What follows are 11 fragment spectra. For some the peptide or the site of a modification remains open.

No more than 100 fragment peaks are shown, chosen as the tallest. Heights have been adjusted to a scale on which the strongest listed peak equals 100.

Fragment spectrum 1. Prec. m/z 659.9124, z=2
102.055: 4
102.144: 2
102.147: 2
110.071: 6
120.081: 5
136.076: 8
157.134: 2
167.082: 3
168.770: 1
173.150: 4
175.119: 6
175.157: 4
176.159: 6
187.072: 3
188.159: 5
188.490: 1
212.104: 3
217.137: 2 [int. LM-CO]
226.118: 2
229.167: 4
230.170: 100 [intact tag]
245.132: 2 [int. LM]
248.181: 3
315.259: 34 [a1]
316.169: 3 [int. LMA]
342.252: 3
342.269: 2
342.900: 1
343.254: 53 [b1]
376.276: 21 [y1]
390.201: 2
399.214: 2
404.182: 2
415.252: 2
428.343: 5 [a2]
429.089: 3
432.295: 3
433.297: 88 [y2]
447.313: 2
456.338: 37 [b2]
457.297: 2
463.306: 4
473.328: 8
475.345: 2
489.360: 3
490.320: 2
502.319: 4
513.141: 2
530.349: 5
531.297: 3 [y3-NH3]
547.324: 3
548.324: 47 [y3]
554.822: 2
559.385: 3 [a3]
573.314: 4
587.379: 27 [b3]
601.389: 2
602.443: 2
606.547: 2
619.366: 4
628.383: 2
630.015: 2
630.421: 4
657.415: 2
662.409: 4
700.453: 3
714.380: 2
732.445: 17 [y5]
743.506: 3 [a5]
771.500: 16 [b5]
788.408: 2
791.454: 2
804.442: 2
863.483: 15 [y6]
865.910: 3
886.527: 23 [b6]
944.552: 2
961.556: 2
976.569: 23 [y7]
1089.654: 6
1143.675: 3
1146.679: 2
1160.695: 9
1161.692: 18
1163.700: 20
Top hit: [TMT6plex]-ILMAIN[Deamidated]GK[TMT6plex] (prob. 98%)
Formula: C54[13C]8H109N11[15N]2O15S | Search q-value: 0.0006 | Protein match: Membrane-associated progesterone receptor component 1 (Pgrmc1, P70580)

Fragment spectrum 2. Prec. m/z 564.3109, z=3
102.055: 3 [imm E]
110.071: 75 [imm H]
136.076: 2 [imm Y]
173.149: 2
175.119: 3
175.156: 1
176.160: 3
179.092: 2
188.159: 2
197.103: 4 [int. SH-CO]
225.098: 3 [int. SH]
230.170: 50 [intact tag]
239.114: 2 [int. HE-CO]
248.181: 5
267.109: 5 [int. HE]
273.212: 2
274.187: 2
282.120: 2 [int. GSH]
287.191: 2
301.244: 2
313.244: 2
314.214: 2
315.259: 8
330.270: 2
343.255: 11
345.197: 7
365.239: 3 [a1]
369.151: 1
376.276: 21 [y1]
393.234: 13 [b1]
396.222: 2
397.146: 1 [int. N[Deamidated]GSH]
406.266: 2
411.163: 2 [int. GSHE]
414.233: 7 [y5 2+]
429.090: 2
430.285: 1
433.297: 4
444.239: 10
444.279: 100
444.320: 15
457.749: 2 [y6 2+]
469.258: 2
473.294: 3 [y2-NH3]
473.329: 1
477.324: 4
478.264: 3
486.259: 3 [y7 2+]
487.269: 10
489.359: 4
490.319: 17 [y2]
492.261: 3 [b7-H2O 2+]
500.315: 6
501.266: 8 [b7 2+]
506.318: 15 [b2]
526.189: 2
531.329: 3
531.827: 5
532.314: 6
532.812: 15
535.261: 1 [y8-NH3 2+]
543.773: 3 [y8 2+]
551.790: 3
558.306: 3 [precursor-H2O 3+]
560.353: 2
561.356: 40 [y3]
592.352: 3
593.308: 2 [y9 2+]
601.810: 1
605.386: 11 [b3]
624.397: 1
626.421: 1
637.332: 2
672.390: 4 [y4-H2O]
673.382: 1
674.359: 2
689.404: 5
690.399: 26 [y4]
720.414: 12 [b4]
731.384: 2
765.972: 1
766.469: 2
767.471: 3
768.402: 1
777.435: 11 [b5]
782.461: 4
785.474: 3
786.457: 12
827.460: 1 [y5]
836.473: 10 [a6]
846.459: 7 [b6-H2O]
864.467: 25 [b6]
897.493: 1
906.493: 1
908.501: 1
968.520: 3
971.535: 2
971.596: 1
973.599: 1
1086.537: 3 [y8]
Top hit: [TMT6plex]-YIVN[Deamidated]GSHEANK[TMT6plex] (prob. 99%)
Formula: C69[13C]8H121N17[15N]2O23 | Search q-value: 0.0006

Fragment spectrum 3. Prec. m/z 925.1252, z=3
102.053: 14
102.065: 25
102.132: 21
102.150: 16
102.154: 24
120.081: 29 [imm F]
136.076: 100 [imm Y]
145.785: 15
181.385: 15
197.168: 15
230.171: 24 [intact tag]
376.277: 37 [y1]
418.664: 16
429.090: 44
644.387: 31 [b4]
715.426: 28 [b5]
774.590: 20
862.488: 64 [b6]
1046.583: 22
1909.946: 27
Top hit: [TMT6plex]-VTVDAFYMDAYEVSNADFEK[TMT6plex] with an M+1 precursor (prob. 60%); another sequence or form (prob. 40%)

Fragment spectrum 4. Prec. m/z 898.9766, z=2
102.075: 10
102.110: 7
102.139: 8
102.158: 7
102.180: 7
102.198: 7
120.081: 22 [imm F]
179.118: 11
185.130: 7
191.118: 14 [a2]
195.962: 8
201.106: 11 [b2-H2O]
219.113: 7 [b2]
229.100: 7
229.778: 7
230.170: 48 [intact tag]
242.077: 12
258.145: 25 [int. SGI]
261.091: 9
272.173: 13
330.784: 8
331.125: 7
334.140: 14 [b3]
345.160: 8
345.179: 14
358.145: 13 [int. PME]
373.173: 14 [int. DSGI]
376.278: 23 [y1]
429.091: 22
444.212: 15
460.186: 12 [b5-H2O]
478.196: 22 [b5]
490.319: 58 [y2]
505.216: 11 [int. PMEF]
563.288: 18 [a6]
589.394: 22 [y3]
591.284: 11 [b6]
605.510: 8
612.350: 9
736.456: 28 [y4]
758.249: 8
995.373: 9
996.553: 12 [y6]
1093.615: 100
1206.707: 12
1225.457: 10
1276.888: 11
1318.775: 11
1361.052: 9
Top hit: AFDSGIIPMEFVNK[TMT6plex] (prob. 99%)
Formula: C80[13C]4H130N17[15N]O23S | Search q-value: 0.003 | Protein match: ATP-citrate synthase (Acly, P16638)

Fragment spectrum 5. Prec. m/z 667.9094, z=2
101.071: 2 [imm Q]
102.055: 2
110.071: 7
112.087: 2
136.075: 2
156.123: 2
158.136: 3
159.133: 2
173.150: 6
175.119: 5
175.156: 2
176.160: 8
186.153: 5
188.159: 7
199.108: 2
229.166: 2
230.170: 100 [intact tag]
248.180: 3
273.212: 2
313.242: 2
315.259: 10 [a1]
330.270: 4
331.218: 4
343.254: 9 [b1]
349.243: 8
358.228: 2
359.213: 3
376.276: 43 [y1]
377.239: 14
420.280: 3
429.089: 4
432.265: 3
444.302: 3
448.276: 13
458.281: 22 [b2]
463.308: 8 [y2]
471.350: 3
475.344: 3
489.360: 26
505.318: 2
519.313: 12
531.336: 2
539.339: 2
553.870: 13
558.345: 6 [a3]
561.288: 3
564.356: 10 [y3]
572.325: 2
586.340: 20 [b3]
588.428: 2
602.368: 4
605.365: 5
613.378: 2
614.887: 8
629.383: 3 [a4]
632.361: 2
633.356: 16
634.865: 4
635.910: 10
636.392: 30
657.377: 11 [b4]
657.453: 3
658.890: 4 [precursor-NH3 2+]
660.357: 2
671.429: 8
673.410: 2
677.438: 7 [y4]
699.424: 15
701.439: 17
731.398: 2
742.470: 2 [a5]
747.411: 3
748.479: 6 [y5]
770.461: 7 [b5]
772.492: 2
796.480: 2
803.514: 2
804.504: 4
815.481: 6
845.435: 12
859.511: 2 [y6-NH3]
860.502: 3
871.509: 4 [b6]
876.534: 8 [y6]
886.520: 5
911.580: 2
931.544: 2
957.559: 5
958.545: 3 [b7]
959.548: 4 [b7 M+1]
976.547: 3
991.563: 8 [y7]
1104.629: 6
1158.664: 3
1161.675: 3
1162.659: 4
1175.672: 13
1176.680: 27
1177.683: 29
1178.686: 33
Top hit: [TMT6plex]-IDQALTSK[TMT6plex] with an M+1 precursor (prob. 99%)
Formula: C53[13C]8H106N12[15N]2O18 | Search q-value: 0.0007 | Protein match: RNA polymerase II-associated protein 3 (Rpap3, Q68FQ7)

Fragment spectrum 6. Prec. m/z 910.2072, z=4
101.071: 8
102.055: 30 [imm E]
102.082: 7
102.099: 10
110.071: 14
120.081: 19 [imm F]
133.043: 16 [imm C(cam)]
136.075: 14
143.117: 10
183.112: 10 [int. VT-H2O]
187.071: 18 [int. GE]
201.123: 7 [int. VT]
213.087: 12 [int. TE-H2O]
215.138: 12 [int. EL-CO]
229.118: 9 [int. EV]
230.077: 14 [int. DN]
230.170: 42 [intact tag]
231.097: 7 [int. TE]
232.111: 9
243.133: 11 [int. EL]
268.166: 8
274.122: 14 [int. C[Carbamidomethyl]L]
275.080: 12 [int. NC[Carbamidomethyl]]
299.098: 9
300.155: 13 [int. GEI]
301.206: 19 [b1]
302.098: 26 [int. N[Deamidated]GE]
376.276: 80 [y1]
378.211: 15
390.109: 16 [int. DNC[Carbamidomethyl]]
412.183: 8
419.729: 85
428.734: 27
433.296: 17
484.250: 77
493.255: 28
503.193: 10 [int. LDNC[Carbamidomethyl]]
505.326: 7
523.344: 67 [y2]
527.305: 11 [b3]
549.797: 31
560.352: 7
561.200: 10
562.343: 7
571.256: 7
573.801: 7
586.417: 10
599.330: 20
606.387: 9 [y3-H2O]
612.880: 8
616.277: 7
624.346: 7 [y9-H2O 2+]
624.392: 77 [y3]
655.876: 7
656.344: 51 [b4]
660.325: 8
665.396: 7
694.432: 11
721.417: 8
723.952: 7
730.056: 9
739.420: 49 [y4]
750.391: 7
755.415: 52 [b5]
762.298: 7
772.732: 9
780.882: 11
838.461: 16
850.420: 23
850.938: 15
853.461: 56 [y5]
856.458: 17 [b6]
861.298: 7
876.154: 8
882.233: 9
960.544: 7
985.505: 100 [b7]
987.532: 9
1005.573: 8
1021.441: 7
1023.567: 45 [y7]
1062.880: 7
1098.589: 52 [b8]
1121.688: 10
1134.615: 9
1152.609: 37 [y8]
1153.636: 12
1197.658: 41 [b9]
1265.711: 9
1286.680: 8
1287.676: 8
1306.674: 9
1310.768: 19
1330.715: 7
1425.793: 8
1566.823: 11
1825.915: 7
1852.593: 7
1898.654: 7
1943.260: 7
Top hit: [TMT6plex]-APEEVTELVLDNC[Carbamidomethyl]LC[Carbamidomethyl]VN[Deamidated]GEIEGLNDTFK[TMT6plex] (prob. 85%); another sequence or form (prob. 15%)
Formula: C151[13C]8H255N35[15N]2O55S2 | Protein match: Acidic leucine-rich nuclear phosphoprotein 32 family member E (Anp32e, Q5XIE0)

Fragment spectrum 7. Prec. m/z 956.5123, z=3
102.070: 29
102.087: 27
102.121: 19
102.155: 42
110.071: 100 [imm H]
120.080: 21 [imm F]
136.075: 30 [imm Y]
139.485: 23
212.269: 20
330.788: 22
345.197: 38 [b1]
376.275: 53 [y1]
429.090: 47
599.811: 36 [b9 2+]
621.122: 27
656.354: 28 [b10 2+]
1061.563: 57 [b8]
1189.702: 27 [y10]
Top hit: [TMT6plex]-N[Deamidated]GVGLEFNHLFGYGVLDAGAMVK[TMT6plex] (prob. 70%); another sequence or form (prob. 30%)

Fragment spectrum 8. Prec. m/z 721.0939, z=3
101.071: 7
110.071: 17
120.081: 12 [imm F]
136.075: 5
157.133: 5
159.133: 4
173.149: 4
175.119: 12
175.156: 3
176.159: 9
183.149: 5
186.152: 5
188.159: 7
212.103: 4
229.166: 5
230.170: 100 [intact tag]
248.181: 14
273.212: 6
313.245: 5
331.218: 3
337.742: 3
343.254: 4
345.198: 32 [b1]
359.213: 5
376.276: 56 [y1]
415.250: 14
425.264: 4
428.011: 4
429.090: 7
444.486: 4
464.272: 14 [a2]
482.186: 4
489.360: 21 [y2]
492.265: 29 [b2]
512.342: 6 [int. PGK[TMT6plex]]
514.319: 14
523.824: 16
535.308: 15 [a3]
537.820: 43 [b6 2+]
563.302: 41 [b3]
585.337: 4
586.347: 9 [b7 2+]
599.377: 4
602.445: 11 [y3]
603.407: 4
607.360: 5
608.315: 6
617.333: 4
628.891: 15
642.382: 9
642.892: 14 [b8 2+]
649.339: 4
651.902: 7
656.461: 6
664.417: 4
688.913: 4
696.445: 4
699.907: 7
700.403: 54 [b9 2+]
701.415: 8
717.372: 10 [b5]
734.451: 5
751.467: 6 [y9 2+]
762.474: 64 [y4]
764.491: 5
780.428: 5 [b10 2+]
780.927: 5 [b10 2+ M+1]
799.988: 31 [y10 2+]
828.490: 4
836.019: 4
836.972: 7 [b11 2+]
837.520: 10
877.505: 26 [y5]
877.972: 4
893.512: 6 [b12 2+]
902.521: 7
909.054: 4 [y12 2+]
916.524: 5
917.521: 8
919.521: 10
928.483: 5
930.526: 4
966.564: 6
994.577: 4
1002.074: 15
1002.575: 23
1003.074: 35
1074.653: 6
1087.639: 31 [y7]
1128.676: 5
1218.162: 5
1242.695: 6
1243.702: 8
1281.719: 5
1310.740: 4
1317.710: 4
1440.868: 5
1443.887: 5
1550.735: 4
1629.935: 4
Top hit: [TMT6plex]-DFAPGK[TMT6plex]PLN[Deamidated]C[Carbamidomethyl]IIK[TMT6plex] (prob. 99%)
Formula: C91[13C]12H168N19[15N]3O25S | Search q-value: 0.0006 | Protein match: Aconitate hydratase, mitochondrial (Aco2, Q9ER34)

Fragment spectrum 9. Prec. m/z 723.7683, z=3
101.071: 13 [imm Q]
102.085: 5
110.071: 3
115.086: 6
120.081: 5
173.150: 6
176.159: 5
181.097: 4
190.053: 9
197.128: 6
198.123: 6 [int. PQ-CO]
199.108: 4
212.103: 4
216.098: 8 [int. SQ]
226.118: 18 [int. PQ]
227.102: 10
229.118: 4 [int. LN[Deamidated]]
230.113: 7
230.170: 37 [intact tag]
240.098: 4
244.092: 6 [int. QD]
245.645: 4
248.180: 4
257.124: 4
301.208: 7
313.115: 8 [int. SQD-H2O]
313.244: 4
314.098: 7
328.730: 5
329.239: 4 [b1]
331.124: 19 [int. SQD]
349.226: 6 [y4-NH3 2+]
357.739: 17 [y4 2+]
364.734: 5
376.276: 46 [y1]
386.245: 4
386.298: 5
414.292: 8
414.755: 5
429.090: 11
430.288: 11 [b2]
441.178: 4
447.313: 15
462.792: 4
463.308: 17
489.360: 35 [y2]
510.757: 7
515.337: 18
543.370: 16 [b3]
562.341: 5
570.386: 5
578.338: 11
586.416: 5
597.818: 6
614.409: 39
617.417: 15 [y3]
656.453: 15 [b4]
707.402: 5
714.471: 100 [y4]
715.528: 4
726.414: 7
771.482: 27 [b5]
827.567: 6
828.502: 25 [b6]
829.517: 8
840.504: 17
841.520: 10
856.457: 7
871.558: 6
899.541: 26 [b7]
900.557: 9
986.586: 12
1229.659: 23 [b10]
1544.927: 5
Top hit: [TMT6plex]-VTILN[Deamidated]GASQDLIPQLK[TMT6plex] (prob. 99%)
Formula: C92[13C]8H171N21[15N]2O29 | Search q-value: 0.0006 | Protein match: Catechol O-methyltransferase (Comt, P22734)

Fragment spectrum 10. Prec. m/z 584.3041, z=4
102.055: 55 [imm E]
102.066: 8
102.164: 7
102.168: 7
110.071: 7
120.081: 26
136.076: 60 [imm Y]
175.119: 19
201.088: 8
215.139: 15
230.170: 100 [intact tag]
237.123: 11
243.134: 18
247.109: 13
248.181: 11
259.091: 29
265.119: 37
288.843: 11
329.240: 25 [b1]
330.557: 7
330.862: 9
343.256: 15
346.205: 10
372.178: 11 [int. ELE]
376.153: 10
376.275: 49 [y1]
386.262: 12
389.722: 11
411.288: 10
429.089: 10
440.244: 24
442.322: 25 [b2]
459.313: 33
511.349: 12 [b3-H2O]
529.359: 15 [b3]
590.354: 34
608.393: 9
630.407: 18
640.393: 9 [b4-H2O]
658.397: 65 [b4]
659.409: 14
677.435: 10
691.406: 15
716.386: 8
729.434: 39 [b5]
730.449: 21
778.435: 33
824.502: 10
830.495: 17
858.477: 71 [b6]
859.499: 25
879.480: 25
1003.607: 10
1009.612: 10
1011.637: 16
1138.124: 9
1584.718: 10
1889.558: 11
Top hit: [TMT6plex]-VISEAELEEYTSTM[Oxidation]EK[TMT6plex] with an M+1 precursor (prob. 80%); another sequence or form (prob. 20%)

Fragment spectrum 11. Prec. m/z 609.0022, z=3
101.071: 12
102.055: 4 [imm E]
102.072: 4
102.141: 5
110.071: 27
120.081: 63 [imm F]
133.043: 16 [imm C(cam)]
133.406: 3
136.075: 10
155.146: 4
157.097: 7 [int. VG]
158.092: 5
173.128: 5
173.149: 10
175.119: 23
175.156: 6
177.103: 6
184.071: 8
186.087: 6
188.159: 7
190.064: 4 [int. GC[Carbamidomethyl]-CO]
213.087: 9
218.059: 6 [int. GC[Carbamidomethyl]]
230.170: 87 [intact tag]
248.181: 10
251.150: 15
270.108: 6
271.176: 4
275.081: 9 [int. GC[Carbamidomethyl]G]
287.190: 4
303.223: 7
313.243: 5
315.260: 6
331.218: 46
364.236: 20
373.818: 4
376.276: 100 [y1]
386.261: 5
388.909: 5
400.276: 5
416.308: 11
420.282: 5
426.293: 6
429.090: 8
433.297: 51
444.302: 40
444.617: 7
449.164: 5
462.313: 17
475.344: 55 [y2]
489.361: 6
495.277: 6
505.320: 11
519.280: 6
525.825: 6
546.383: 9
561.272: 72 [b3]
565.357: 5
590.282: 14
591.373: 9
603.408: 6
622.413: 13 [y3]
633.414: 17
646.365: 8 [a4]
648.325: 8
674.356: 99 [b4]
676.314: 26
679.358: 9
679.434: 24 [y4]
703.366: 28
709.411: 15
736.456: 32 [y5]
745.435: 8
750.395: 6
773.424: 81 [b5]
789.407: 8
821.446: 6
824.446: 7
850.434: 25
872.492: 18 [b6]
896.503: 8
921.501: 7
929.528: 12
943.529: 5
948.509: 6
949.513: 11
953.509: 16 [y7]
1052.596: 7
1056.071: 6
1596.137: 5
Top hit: [TMT6plex]-SEDIVVGC[Carbamidomethyl]GGFVK[TMT6plex] (prob. 99%)
Formula: C75[13C]8H135N17[15N]2O24S | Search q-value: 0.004 | Protein match: Nodal modulator 1 (Nomo1, D3ZSA9)

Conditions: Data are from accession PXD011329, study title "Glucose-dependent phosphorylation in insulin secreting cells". Material from Rattus norvegicus was analysed. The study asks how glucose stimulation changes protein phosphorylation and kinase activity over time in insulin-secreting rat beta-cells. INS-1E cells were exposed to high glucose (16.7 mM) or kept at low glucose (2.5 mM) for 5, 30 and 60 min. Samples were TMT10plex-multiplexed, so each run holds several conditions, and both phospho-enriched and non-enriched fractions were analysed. Proteins were digested with trypsin. The instrument used was LTQ Orbitrap Elite.